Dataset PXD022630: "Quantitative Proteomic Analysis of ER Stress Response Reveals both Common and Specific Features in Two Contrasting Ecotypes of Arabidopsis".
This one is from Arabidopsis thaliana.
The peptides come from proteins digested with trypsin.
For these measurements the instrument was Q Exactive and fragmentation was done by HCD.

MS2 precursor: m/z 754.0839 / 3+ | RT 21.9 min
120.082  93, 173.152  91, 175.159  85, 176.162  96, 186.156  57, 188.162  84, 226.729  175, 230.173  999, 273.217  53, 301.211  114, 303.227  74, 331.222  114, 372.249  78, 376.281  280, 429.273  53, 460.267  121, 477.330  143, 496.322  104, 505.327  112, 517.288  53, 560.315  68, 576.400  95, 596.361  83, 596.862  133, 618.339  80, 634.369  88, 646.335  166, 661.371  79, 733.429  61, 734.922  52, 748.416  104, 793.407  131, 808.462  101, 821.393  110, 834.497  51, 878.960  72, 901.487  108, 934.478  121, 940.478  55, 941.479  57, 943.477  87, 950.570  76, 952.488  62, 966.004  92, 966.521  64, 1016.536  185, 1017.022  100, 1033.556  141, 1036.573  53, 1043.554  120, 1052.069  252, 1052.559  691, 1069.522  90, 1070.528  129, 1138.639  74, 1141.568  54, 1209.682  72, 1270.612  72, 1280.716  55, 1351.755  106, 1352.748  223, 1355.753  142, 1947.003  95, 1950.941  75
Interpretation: (tmt)-TEGEFFEAEK(tmt)EEK(tmt), probability 99%
Formula: C93[13C]12H161N18[15N]3O33 | Calculated mass: 2259.1879 Da | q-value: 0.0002 | Residues whose order the peaks leave open: A8-E9
Annotation: immonium F at 120.08, tag ion at 230.17, a1 at 303.23, b1 at 331.22, y1 at 376.28, b2 at 460.27, y4^2 at 496.32, y2 at 505.33, b3 at 517.29, y6^2 at 596.36, a4 at 618.34, y3 at 634.37, b4 at 646.34, parent-NH3^3 at 748.42, b5 at 793.41, b12-NH3^2 at 934.48, b6 at 940.48, b6 M+1 at 941.48, b7 at 1069.52